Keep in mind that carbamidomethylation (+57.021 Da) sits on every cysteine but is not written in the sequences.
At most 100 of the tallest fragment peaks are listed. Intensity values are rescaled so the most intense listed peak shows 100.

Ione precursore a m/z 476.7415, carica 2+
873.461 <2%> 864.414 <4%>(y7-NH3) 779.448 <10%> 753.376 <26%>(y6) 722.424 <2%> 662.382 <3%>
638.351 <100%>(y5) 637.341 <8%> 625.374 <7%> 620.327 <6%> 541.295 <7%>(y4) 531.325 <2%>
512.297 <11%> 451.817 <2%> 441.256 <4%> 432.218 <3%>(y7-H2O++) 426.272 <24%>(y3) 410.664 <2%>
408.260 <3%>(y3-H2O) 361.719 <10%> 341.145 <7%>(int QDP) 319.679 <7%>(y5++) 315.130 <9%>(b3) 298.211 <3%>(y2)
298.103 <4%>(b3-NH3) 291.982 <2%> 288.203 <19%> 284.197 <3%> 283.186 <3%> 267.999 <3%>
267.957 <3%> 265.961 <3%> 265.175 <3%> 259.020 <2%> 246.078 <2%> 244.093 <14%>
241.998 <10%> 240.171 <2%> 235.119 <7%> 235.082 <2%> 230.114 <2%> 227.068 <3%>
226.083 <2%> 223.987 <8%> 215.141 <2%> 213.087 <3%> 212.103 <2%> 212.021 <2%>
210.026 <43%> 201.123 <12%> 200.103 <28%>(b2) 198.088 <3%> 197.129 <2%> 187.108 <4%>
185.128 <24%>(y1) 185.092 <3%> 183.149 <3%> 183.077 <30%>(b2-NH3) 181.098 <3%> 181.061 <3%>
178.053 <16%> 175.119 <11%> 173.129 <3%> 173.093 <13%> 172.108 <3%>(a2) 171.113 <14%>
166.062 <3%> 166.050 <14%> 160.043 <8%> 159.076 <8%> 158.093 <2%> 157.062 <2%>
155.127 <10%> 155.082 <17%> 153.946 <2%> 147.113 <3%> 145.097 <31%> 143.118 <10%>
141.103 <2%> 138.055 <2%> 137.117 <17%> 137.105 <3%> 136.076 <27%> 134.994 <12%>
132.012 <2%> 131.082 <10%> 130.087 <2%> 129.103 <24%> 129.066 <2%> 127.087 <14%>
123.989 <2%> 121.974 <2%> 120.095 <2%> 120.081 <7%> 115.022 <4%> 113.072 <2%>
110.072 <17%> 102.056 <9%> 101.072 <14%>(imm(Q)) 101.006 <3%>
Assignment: AQDPDQLR[Label:13C(6)15N(4)] (confidence 99%)
Precursor error: +3.7 ppm
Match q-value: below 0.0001
Protein match: Dipeptidyl peptidase 3 (DPP3, Q9NY33)
Residues: 69-76
Stretches of unproven order: A1-Q2

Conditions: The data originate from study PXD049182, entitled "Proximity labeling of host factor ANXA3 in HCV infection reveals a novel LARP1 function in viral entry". The sample: organism: Homo sapiens; hepatitis C virus; strain: Huh7.5; material: cell lysate streptavidin pull-down; extract: biotinylated proteins, streptavidin enrichment, in-gel trypsin digest. Protein cleavage by trypsin. Fragmentation by HCD; spectra measured on Q Exactive.